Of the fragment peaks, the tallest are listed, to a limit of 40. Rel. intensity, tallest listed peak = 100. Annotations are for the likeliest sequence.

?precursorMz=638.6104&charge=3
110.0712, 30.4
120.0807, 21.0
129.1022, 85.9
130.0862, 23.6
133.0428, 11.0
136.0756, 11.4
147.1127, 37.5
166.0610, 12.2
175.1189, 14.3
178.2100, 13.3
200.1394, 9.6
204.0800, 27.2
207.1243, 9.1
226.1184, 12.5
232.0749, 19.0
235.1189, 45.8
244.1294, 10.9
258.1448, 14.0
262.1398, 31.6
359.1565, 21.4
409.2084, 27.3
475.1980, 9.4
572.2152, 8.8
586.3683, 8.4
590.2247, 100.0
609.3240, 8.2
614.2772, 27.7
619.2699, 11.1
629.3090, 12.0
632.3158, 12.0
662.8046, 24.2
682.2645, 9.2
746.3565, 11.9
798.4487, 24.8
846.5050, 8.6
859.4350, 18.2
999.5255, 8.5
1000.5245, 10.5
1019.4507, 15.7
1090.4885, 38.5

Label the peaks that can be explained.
{"147.1127": "y1 +K", "262.1398": "y2 +D", "409.2084": "y3 +F", "609.3240": "y5 +TV", "1019.4507": "y8 +C[Carbamidomethyl]YS", "1090.4885": "y9 +A", "614.2772": "y10++ +H", "662.8046": "y11++ +P", "232.0749": "b2 +C[Carbamidomethyl]A", "475.1980": "b4 +KD", "590.2247": "b5 +D", "129.1022": "y1-H2O", "130.0862": "y1-NH3", "244.1294": "y2-H2O", "572.2152": "b5-H2O", "133.0428": "a1", "204.0800": "a2", "200.1394": "internal AK", "207.1243": "internal PH-CO", "235.1189": "internal PH", "359.1565": "internal KDD", "110.0712": "imm. H", "120.0807": "imm. F", "136.0756": "imm. Y"}

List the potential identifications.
{"C[Carbamidomethyl]AKDDPHAC[Carbamidomethyl]YSTVFDK": 0.99}

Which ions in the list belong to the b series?
b2, b4 and b5.